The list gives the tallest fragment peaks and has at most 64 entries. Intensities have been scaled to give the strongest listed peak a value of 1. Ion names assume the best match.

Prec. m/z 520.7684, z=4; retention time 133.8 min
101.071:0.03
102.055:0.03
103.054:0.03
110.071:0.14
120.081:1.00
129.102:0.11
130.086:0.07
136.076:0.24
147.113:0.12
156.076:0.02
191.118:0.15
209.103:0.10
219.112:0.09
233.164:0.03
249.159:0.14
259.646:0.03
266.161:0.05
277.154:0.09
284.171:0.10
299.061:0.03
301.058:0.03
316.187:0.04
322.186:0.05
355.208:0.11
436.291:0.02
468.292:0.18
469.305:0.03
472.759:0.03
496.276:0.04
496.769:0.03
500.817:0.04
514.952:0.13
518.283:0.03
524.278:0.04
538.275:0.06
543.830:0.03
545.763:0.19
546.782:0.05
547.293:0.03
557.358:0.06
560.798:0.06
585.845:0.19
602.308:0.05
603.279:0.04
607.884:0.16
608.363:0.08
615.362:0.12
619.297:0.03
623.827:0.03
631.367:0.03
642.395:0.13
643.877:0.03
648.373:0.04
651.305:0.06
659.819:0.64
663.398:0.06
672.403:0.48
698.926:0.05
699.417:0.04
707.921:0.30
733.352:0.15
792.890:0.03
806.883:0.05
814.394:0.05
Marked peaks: 147.113 y1; 284.171 y2; 355.208 y3; 468.292 y4; 615.362 y5; 472.759 b7^2; 538.275 b8^2; 602.308 b9^2; 659.819 b10^2; 733.352 b11^2; 806.883 b12^2; 129.102 y1-18; 130.086 y1-17; 266.161 y2-18; 651.305 b10-17^2; 209.103 int(AH); 322.186 int(LAH); 101.071 Imm-Q; 110.071 Imm-H; 120.081 Imm-F
Best match: LDFRRQQMQDFFLAHK
Reliability: near certain
Mods: none | Chemical formula: C94H142N28O24S | Calculated mass: 2079.0472 Da | Precursor mass error: -1.3 ppm | Explained intensity: 48% | Backbone bonds with an ion: 9 of 15 | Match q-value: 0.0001 | Stretches of unproven order: L1-Q7

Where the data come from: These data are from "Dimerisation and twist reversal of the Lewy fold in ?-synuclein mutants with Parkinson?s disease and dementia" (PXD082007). Source organism: Homo sapiens. Proteins were subjected to digestion with trypsin. The technique used to fragment the peptides was HCD.